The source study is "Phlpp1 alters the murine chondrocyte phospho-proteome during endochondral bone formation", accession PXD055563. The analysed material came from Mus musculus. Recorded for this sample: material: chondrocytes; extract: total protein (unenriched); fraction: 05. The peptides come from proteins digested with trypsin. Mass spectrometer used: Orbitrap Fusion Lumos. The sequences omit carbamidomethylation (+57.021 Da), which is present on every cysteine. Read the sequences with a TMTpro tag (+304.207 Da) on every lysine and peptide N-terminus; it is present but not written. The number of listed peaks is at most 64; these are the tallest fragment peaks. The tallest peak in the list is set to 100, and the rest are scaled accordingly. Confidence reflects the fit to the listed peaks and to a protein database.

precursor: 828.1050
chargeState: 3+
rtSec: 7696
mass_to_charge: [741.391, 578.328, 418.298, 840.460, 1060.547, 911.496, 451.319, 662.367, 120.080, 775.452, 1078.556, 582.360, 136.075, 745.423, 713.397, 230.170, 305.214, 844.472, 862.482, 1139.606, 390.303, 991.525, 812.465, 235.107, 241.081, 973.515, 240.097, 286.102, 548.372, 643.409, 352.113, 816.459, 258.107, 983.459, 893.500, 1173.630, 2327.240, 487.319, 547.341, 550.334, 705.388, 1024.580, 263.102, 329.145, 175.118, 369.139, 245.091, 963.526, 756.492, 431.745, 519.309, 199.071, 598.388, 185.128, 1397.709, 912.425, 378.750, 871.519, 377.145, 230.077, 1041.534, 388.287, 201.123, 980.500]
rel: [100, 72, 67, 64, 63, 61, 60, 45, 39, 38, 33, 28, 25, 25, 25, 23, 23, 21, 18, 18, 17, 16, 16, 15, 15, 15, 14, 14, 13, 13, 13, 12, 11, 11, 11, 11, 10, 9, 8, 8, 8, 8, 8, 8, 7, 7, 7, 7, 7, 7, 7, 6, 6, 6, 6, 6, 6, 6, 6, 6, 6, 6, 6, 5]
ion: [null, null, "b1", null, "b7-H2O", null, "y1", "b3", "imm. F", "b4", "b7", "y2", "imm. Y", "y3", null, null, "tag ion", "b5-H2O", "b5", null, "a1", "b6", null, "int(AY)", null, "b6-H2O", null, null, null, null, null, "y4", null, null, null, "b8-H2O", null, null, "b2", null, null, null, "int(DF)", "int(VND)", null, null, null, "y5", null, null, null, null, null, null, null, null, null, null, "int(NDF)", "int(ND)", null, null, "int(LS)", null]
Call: LEDLSESIVNDFAYMK, near certain, 98%
Mods: only the fixed ones
Elemental formula: C99[13C]14H178N20[15N]4O35S
Matched intensity: 49%
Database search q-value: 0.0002
Protein: Transmembrane emp24 domain-containing protein 10 (Tmed10, Q9D1D4)
Taxon: Mus musculus
Precursor neutral mass: 2481.293 Da
Residues the ladder does not order: I8-D11